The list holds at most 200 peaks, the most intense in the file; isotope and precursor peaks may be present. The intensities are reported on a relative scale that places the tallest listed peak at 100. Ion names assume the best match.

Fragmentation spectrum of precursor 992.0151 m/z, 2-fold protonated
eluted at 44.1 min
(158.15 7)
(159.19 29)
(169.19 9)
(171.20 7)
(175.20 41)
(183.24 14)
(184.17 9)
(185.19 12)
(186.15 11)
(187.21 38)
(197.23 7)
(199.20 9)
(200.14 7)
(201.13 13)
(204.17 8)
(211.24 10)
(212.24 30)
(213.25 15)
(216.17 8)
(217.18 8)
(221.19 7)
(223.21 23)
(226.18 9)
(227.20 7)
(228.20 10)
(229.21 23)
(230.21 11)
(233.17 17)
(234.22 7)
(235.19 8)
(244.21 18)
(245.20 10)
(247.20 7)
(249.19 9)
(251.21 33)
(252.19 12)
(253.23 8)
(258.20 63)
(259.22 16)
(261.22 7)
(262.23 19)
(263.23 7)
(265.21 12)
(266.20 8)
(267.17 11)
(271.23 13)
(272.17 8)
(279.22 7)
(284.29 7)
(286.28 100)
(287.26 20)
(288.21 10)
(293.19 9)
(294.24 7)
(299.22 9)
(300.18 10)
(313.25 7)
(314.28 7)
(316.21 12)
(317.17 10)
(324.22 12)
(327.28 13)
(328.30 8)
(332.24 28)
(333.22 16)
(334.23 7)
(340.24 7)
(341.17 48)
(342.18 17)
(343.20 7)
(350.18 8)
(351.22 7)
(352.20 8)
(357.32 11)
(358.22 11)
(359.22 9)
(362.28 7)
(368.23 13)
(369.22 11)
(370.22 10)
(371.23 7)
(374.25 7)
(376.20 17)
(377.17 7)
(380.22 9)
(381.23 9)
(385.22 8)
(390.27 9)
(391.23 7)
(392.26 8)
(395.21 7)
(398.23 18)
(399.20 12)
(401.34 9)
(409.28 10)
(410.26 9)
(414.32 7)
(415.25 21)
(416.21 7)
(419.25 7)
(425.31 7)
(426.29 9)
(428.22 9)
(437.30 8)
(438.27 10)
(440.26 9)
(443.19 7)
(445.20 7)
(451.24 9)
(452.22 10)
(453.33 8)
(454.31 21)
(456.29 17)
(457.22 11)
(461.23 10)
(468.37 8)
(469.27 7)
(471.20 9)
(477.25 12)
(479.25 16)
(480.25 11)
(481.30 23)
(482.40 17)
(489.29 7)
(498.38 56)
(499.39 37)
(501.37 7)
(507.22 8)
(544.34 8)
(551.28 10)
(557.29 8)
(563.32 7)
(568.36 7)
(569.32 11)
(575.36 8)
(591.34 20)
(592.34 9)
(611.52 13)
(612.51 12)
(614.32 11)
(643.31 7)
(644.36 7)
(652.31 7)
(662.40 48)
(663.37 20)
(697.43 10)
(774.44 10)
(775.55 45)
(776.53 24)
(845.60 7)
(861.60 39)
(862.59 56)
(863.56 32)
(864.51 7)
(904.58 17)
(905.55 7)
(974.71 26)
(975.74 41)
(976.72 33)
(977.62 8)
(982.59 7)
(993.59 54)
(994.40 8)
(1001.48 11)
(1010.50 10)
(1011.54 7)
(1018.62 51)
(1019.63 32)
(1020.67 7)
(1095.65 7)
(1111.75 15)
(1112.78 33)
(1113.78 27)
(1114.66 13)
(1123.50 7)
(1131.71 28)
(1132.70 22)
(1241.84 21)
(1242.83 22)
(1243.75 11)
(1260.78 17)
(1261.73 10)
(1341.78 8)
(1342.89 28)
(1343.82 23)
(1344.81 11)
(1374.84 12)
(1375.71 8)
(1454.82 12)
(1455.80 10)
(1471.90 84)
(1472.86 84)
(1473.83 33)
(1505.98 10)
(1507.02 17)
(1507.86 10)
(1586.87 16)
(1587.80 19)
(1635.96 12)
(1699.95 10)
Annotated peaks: 175.20: y1; 401.34: y3; 498.38: y4; 611.52: y5; 774.44: y6; 861.60: y7; 974.71: y8; 1111.75: y9; 1341.78: y11; 251.21: b2; 350.18: b3; 479.25: b4; 158.15: y1-NH3; 271.23: y2-NH3; 233.17: b2-H2O; 332.24: b3-H2O; 461.23: b4-H2O; 223.21: a2; 451.24: a4; 614.32: a5
Best match: YSVEYTEHLSYIPIIR (0.90)
Molecular formula: C93H139N21O27; Calculated mass: 1982.0149 Da; Explained intensity: 13%; Cleavages seen: 12 of 15; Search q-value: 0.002; Residues whose order the peaks leave open: Y1-S2, T6-E7

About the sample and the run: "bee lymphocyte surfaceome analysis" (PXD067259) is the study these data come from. Sample species: Apis mellifera. Sample details: material: hemocytes; extract: cell-surface tryptic shaving peptides. The proteins were cleaved with trypsin. The instrument in this experiment was Orbitrap Exploris 240; ions were fragmented by HCD. Fragment tolerance: 0.5 m/z.